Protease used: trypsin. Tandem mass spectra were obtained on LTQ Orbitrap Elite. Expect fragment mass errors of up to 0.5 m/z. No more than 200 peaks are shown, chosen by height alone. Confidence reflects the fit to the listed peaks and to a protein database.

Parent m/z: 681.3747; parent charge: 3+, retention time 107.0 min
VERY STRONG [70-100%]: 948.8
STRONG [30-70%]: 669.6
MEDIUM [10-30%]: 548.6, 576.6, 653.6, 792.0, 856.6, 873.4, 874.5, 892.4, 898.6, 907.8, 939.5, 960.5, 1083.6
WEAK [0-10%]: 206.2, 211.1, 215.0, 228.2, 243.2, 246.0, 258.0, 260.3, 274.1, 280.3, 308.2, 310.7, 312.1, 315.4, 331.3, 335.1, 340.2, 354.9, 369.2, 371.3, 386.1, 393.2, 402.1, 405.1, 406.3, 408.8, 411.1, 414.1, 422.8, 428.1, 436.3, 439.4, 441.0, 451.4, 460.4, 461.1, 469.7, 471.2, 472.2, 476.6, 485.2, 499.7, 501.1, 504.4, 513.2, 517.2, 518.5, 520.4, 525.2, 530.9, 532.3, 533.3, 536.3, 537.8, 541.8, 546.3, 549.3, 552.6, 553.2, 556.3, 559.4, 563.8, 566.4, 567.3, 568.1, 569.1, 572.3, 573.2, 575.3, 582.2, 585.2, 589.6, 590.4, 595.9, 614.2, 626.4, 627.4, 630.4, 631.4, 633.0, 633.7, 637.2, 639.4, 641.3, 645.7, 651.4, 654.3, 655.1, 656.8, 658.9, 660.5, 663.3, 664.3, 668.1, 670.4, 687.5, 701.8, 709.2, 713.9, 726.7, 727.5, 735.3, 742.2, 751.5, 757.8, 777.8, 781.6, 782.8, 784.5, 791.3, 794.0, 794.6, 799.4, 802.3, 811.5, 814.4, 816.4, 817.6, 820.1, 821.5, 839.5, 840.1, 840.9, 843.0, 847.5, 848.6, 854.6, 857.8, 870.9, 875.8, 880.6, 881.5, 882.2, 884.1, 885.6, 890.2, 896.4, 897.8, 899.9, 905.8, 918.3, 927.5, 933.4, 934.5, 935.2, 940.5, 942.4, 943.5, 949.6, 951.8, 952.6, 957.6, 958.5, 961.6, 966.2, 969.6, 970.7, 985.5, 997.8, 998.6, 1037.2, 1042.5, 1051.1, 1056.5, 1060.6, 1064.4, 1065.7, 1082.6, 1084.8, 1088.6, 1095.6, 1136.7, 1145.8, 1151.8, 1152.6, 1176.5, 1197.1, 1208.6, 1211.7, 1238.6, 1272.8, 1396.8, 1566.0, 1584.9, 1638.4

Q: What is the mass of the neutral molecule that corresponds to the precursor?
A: By the relation M = (m/z − 1.00728) × 3, M is 2041.102 Da.

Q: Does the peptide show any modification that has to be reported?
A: The answer is no.

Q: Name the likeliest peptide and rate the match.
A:
  EVEVDKVVALSGEQVEAIK (confidence 99%)

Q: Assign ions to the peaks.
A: 260.3 -> y2, 460.4 -> y4, 541.8 -> b10^2, 559.4 -> y5, 576.6 -> b11-H2O^2 or b11-NH3^2, 669.6 -> b13-H2O^2, 687.5 -> y6, 792.0 -> b15^2, 816.4 -> y7, 817.6 -> y7 isotope, 843.0 -> y16^2, 856.6 -> b16^2, 873.4 -> y8, 874.5 -> y8 isotope, 880.6 -> b8-H2O, 892.4 -> b17^2, 898.6 -> y17-H2O^2 or b8, 907.8 -> y17^2, 939.5 -> b18-H2O^2, 948.8 -> b18^2, 960.5 -> y9, 961.6 -> y9 isotope, 1082.6 -> b10

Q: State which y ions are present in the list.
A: y2, y4, y5, y6, y7, y8, y9, y16 and y17.